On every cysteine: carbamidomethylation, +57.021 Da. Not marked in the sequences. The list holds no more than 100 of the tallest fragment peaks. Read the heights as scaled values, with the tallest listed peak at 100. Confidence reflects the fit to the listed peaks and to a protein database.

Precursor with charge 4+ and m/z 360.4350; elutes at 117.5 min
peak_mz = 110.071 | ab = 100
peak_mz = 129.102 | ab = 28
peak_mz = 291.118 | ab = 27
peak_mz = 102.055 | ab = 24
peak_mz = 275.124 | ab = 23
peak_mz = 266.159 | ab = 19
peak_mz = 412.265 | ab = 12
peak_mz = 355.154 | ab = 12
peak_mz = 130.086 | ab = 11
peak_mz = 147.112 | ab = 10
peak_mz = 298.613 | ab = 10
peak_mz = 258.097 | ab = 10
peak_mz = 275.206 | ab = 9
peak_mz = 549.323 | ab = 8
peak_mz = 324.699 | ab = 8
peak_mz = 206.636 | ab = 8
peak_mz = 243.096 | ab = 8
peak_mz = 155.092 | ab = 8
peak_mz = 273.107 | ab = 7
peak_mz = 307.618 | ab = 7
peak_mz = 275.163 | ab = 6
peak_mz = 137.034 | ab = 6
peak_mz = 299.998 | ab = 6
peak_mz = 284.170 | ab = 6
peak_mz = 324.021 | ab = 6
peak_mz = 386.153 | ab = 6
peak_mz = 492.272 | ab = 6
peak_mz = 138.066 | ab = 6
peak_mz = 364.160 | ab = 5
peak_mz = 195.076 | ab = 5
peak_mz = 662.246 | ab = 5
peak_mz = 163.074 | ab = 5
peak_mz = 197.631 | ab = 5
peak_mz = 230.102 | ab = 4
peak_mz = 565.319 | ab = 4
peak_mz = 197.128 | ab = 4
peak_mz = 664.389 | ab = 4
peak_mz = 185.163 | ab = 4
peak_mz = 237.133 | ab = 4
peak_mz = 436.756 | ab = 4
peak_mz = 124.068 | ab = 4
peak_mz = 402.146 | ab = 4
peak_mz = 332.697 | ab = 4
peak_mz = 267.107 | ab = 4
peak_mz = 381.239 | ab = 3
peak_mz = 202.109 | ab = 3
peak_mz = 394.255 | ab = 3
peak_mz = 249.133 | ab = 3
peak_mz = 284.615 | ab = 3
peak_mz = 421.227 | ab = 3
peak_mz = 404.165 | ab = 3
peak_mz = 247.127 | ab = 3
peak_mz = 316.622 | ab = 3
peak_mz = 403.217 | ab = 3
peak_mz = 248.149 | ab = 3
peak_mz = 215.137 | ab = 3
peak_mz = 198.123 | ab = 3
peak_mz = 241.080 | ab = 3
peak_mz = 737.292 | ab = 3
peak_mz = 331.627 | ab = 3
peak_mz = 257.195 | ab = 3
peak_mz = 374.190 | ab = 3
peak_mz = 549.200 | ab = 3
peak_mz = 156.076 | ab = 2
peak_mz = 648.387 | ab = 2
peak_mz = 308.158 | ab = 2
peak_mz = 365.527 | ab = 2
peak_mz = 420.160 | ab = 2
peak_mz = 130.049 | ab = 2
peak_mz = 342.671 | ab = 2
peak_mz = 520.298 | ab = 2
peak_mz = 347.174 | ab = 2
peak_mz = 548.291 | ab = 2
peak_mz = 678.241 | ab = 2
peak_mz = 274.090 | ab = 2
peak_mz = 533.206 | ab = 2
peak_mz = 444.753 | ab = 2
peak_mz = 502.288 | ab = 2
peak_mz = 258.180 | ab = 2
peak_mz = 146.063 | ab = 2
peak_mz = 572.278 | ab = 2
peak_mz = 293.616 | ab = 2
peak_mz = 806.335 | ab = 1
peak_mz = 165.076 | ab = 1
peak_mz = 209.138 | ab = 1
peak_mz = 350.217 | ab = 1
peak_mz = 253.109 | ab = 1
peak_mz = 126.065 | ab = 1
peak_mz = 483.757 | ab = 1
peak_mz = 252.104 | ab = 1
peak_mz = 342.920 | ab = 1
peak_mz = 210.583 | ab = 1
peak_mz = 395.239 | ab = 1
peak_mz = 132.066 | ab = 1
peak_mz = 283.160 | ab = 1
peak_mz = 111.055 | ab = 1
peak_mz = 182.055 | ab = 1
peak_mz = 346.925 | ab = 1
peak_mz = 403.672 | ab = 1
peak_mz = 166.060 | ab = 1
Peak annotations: 147.112 y1+, 275.206 y2+, 412.265 y3+, 206.636 y3++, 565.319 y4+, 283.160 y4++, 664.389 y5+, 332.697 y5++, 275.124 b2+, 138.066 b2++, 404.165 b3+, 533.206 b4+, 267.107 b4++, 662.246 b5+, 331.627 b5++, 129.102 y1-H2O+, 130.086 y1-NH3+, 257.195 y2-H2O+, 258.180 y2-NH3+, 394.255 y3-H2O+, 395.239 y3-NH3+, 198.123 y3-NH3++, 548.291 y4-NH3+, 444.753 y7-H2O++, 386.153 b3-H2O+, 247.127 a2+, 102.055 Imm-E, 110.071 Imm-H
Assignment: HHEEEIVH(ox)HKK, 0.60; else HH(ox)EEEIVHHKK, 0.05
Localization is not certain.

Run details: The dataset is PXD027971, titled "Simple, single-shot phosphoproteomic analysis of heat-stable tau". The study's record names Macaca mulatta and Rattus norvegicus. The study develops an antibody-free, single-shot LC-MS/MS method to profile phosphorylation across the whole heat-stable tau protein, first in young versus aged rat frontal cortex and then in rhesus macaque prefrontal cortex. Macaques of different ages, young (<18 years) and aged (>18 years), including an aged animal with known low tau phosphorylation, were analysed. Each sample was run as total lysate and after TiO2 phosphopeptide enrichment, using either DTT or TCEP reduction. Peptides were generated by digestion with trypsin. Acquisition was done on Q Exactive.